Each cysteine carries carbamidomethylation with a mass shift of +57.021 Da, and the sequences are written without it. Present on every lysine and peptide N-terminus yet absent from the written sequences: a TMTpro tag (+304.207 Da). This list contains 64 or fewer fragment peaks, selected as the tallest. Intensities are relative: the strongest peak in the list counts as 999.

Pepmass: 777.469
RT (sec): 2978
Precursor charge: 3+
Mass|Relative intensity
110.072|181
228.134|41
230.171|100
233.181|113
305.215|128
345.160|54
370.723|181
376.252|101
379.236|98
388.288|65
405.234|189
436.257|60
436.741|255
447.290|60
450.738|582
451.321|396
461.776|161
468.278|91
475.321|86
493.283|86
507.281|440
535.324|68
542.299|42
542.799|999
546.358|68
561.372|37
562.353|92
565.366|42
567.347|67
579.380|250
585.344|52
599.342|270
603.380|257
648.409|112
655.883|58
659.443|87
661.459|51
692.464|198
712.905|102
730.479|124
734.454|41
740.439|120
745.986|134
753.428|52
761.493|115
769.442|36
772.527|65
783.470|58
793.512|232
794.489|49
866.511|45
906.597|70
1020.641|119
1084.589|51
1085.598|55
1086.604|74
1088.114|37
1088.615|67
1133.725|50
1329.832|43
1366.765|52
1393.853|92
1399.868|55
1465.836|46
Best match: AVQHCLALLNLTLQK (0.99)
Theoretical neutral mass: 2329.3801 Da; Cleavages seen: 14 of 14; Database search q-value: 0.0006; Protein: Nuclear pore complex protein Nup205 (NUP205, Q92621); Position in protein: 845-859
Peak annotations:
H immonium	110.07
int. VQ	228.13
intact tag	305.22
int. CLA	345.16
b4(2+)	370.72
b1	376.25
b5(2+)	450.74
y1	451.32
b2	475.32
b6(2+)	507.28
b7(2+)	542.80
y2-18	561.37
y2-17	562.35
y2	579.38
b8(2+)	599.34
b3	603.38
b9(2+)	655.88
y3	692.46
b10(2+)	712.91
b4	740.44
b11(2+)	769.44
y4	793.51
y5	906.60
y6	1020.64
b7	1084.59
b7+i	1085.60
b7+2i	1086.60
y7	1133.73

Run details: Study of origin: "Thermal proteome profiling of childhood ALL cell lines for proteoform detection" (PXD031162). The biological material was derived from Homo sapiens. Conditions of this sample: material: cells; health: childhood B cell precursor acute lymphoblastic leukemia; extract: soluble protein after heat treatment; fraction: 56. For digestion, trypsin was used. These are HCD spectra acquired on Q Exactive HF.